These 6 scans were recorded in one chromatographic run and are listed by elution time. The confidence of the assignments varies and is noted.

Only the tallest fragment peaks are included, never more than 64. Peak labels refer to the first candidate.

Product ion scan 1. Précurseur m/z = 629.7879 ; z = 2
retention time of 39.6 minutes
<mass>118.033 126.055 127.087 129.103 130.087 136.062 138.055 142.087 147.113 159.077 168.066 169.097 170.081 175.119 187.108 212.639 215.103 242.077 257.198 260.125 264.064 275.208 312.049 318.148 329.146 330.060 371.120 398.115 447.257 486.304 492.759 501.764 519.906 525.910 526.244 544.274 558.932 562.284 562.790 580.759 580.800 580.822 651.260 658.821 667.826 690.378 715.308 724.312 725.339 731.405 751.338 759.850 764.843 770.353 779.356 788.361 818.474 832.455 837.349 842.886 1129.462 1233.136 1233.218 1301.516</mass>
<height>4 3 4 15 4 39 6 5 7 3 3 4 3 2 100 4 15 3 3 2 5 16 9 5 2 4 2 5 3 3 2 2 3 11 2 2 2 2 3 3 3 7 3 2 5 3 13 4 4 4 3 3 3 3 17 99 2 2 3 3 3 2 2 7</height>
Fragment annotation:
159.077	b2
175.119	y1
260.125	b3
329.146	b4-H3PO4
486.304	y4
501.764	y10-H3PO4^2
580.800	precursor-H3PO4^2
731.405	y7
832.455	y8
Top candidate: SATS(ph)TSASPTLR
P(correct): 85%
Lower-ranked matches: none of these - 15%

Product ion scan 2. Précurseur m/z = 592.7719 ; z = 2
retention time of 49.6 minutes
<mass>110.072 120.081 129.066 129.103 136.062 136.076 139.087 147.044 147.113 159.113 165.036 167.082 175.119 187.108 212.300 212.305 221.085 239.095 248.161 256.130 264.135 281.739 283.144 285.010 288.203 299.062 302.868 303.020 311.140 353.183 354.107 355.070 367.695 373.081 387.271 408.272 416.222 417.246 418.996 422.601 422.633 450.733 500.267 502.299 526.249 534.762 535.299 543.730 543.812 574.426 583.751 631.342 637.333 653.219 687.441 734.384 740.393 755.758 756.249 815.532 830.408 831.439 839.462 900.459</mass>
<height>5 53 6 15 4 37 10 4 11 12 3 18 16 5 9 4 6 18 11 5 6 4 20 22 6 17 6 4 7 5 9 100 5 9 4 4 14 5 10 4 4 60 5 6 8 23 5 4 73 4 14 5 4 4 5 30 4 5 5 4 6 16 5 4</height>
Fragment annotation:
129.103	y1-H2O
136.076	immonium Y
147.113	y1
159.113	a2
187.108	b2
256.130	b3-H3PO4
353.183	b4-H3PO4
354.107	b3
367.695	y7^2
416.222	y8^2
417.246	y4
450.733	y9-H3PO4^2
500.267	y10-H3PO4^2
637.333	y6
734.384	y7
831.439	y8
900.459	y9-H3PO4
Top candidate: SVS(ph)PPGYAAQK
P(correct): 99%

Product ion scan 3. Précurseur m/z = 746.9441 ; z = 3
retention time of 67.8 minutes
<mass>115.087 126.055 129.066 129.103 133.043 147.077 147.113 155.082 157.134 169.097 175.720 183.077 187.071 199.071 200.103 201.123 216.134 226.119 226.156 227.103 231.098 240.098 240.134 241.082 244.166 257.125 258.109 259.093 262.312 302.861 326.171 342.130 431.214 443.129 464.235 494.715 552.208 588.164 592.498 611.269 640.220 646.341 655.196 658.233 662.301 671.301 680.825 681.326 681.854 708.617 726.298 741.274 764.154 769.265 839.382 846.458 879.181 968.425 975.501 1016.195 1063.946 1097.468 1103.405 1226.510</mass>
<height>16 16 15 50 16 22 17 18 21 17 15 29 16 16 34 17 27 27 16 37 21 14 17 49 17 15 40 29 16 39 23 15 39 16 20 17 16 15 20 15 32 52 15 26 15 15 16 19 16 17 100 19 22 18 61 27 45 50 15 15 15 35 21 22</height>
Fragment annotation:
129.103	y1-H2O
147.113	y1
199.071	b2-H3PO4
464.235	y4
611.269	y5
658.233	b6-H3PO4
662.301	y6-CH4SO
726.298	y6
741.274	precursor-NH3^3
839.382	y7
968.425	y8
1097.468	y9
1226.510	y10
Top candidate: ES(ph)ESDQEQEEEIDM(ox)TSEK
P(correct): 55%
Lower-ranked matches: ESES(ph)DQEQEEEIDM(ox)TSEK - 45%
Localization is not certain.

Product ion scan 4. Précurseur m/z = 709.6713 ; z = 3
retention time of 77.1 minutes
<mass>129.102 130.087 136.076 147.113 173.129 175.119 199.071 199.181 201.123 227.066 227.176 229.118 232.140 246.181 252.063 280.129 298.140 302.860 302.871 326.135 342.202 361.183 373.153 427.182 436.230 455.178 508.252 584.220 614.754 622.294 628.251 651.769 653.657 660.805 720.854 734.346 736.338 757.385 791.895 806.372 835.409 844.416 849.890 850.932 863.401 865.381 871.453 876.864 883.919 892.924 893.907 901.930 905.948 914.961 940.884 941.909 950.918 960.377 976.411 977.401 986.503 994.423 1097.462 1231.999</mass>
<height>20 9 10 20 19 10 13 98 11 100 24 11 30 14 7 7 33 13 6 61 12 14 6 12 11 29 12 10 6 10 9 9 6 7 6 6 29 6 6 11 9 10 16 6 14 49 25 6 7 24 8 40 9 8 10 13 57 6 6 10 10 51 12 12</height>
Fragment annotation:
129.102	y1-H2O
130.087	y1-NH3
147.113	y1
199.181	a2
227.176	b2
342.202	b3
734.346	y14^2
757.385	y16-H3PO4^2
806.372	y16^2
844.416	y18-H3PO4^2
849.890	y17^2
901.930	y19-H3PO4^2
941.909	y19-H2O^2
950.918	y19^2
1097.462	y10
Top candidate: LIDSSGSASVLTHSS(ph)SGNSLK
P(correct): 30%
Lower-ranked matches: LIDSSGSASVLTHS(ph)SSGNSLK - 30%; LIDSSGSASVLTHSSS(ph)GNSLK - 15%; LIDSSGSASVLT(ph)HSSSGNSLK - 10%; none of these - 15%
Localization is not certain.

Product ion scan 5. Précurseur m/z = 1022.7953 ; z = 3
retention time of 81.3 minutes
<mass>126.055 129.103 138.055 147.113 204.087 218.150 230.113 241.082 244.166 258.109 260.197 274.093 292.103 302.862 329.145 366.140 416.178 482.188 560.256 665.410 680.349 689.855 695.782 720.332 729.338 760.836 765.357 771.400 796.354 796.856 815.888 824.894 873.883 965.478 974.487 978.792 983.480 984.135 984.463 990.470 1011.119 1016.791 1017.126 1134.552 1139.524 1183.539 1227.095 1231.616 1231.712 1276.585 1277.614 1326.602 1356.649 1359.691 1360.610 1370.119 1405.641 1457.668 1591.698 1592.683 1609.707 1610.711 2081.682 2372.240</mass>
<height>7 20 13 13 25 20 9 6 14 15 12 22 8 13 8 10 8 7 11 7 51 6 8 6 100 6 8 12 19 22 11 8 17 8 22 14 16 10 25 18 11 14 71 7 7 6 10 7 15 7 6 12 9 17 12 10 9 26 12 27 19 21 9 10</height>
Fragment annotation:
129.103	y1-H2O
147.113	y1
218.150	y2
230.113	a2
241.082	b2-NH3
258.109	b2
329.145	b3
416.178	b4
680.349	y13-H3PO4^2
720.332	y13-H2O^2
729.338	y13^2
760.836	b15-H2O^2
771.400	y7
796.354	b16-H2O^2
796.856	b16-H2O^2 13C
965.478	y9-H2O
983.480	y9
1016.791	precursor-H2O^3
1017.126	precursor-NH3^3
1139.524	y21^2
1359.691	y13-H3PO4
1360.610	y12
1457.668	y13
1591.698	b16-H2O
1592.683	b16-NH3
1609.707	b16
1610.711	b16 13C
Top candidate: QEASTGQSPEDHASLAPPLS(ph)PDHSSLEAK
P(correct): 90%

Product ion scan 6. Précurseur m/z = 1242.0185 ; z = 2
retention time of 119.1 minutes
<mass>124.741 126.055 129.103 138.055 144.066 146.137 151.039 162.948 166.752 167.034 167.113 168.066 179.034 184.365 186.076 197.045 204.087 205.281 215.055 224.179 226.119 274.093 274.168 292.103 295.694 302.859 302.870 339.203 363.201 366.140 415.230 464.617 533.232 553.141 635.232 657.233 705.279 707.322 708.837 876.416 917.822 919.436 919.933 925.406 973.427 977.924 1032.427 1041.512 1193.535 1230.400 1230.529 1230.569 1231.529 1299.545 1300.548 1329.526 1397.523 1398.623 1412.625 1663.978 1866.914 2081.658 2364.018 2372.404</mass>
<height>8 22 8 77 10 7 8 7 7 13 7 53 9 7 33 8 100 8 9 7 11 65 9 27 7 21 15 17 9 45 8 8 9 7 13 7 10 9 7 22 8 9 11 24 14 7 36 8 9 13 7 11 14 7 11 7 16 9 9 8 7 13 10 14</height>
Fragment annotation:
533.232	y4
635.232	b6
705.279	y6
919.436	y17-H3PO4^2
919.933	y17-H3PO4^2 13C
973.427	b9
1032.427	y9
1230.529	y11
1299.545	y12-H3PO4
1300.548	y12-H3PO4 13C
1397.523	y12
1412.625	y13-H3PO4
Top candidate: (pyro)-QSYGESPQLLS(ph)PTPTEGDQDDR
P(correct): 85%
Lower-ranked matches: none of these - 15%

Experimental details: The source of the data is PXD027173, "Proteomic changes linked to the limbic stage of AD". Taxonomy: Homo sapiens. Sample details: material: brain tissue, entorhinal cortex; clinical group: Alzheimer's disease (Braak stage III-IV); extract: Fe(III)-IMAC phosphopeptide enrichment. The proteins had been digested by trypsin. Instrument: Q Exactive HF (fragmentation by HCD).